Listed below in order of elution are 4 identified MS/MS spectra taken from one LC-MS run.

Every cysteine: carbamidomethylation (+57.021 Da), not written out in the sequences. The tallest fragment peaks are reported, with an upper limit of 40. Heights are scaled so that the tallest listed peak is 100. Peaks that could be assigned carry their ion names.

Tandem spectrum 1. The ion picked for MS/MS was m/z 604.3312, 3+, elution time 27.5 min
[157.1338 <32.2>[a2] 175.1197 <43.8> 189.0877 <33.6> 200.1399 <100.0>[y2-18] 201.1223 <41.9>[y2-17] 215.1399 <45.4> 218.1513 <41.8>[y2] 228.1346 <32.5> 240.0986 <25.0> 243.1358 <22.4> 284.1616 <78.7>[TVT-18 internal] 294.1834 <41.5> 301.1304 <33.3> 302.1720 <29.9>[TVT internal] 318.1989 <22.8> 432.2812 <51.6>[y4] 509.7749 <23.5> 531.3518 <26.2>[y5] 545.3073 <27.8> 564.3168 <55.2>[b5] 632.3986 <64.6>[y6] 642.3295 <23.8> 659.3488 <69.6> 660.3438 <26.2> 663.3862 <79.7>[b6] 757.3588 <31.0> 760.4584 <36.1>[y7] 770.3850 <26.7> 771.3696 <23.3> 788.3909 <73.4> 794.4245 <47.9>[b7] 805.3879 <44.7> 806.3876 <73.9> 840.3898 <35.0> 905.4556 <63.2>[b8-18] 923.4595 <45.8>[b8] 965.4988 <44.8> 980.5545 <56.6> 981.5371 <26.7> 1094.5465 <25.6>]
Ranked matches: {"AILHEVMEQQTVTIAK": 0.99}
Precursor mass error: +3.3 ppm | Backbone bonds with an ion: 9 of 15 | Neutral mass: 1809.972 Da
Apparently also in the isolation window: YHLDLDTYENEQIR/3 at m/z 603.62, with y1 175.1197, b2 301.1304, y4 545.3073, b5 642.3295, y5 659.3488, b6 757.3588, y6 788.3909

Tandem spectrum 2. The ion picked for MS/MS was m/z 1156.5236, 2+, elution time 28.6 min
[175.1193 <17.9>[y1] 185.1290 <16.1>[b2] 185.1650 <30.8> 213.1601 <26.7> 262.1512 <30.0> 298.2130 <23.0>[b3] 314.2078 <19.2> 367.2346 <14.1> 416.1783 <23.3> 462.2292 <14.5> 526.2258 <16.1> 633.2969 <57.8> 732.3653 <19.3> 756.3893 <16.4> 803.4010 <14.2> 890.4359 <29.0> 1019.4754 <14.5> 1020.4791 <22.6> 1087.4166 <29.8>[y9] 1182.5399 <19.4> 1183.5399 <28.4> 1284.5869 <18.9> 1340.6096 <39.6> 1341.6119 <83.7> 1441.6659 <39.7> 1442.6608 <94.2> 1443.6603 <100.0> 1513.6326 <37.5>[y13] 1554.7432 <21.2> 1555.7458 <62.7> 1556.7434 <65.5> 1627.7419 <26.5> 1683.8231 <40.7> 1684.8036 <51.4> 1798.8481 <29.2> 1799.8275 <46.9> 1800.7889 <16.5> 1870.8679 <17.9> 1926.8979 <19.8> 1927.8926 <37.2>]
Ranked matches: {"AILINCNPETVSTDYDESDR": 0.90}
Precursor mass error: +2.3 ppm | Backbone bonds with an ion: 5 of 19 | Neutral mass: 2311.033 Da

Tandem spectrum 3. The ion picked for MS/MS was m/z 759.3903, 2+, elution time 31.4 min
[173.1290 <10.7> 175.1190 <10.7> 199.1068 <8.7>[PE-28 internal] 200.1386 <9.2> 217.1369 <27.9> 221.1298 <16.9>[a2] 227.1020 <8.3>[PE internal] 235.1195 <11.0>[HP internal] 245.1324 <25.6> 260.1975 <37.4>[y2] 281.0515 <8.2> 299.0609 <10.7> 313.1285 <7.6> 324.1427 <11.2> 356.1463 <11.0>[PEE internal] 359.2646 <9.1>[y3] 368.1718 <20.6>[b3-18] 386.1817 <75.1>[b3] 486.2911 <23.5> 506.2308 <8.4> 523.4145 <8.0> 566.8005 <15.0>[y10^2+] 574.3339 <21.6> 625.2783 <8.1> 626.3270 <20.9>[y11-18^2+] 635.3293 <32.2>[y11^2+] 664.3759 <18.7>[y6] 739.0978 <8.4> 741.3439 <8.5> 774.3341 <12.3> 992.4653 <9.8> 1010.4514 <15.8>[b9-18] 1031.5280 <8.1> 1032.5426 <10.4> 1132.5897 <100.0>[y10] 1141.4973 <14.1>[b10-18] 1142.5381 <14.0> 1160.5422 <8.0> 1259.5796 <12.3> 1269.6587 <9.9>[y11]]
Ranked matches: {"TFHPEEISSMVLK": 0.90}
Precursor mass error: +4.3 ppm | Backbone bonds with an ion: 5 of 12 | Neutral mass: 1516.766 Da

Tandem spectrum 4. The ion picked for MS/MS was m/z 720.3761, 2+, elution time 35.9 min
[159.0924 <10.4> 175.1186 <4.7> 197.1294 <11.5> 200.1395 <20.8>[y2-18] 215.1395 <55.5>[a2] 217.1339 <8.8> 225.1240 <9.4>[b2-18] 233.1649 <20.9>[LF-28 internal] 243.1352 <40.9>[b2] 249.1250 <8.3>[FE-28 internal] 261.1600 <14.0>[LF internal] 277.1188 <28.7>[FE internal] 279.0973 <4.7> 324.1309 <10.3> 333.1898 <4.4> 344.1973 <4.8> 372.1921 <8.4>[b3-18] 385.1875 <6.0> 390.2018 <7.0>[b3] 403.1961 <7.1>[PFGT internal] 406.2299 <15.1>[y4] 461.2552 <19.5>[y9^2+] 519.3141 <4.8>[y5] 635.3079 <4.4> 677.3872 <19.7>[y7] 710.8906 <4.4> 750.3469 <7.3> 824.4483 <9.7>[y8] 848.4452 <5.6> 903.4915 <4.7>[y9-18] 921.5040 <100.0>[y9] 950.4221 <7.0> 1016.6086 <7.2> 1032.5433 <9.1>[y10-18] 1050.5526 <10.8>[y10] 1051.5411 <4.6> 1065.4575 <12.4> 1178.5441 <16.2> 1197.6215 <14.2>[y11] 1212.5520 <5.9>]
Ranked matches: {"ELFEPFGTITSAK": 0.99}
Precursor mass error: +2.3 ppm | Backbone bonds with an ion: 7 of 12 | Neutral mass: 1438.738 Da

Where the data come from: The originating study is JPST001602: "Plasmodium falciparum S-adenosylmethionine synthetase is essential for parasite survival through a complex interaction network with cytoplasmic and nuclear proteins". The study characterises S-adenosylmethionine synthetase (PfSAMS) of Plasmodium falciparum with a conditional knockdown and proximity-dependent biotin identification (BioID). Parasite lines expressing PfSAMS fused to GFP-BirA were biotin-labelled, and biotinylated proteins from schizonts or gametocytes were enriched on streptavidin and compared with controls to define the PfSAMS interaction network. Recorded for this sample: organism: Plasmodium falciparum; strain: NF54; extract: streptavidin pull-down of biotinylated proteins; method: nanoLC-MS/MS Orbitrap Exploris 480 DDA positive mode. Proteins were proteolysed with trypsin. Tandem mass spectra were obtained by HCD.